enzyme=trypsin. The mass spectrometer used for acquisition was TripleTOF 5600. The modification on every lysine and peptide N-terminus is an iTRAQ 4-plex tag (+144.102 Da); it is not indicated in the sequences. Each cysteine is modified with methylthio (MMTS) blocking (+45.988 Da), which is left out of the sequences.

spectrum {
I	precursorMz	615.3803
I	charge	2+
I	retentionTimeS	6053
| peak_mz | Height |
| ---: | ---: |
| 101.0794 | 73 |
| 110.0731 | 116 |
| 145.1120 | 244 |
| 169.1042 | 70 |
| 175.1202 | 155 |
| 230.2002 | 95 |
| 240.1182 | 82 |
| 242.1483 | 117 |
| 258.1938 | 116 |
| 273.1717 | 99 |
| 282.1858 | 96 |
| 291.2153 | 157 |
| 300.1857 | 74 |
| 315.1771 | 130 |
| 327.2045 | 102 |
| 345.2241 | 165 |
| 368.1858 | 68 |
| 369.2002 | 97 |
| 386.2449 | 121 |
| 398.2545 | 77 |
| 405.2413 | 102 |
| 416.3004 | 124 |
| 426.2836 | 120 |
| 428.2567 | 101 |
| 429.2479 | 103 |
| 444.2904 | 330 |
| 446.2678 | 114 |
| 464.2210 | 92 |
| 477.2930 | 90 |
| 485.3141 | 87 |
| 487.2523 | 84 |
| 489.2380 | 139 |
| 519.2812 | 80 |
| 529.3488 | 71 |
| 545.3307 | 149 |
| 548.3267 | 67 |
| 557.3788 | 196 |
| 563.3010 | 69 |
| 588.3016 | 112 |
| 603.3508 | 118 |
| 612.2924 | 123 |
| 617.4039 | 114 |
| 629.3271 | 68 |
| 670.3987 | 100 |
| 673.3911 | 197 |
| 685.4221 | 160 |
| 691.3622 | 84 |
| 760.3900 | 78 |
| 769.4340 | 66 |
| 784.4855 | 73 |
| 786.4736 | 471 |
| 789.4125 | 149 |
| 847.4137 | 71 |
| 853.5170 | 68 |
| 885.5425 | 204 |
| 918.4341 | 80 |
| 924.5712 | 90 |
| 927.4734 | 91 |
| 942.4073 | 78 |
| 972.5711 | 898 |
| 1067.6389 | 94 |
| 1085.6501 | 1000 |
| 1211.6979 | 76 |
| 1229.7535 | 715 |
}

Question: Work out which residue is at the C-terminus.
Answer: R = arginine.

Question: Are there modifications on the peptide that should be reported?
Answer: No, none to report.

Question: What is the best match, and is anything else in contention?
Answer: LSVLQVSAIR
Confidence: firm

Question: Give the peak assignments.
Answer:
175.1202 → y1
230.2002 → a1
258.1938 → b1
273.1717 → y5^2+
345.2241 → b2
416.3004 → a3
426.2836 → b3-H2O
428.2567 → y4-H2O
429.2479 → y4-NH3
444.2904 → b3
446.2678 → y4
545.3307 → y5
557.3788 → b4
673.3911 → y6
685.4221 → b5
784.4855 → b6
786.4736 → y7
853.5170 → b7-H2O
885.5425 → y8
924.5712 → b8-H2O
972.5711 → y9
1229.7535 → p

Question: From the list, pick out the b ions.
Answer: b1, b2, b3, b4, b5 and b6.

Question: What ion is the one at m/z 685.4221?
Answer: m/z 685.4221: b5, the first 5 residues (LSVLQ), charge 1+.

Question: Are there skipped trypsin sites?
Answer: No.

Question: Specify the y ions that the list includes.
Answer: y1, y4, y5, y6, y7, y8 and y9.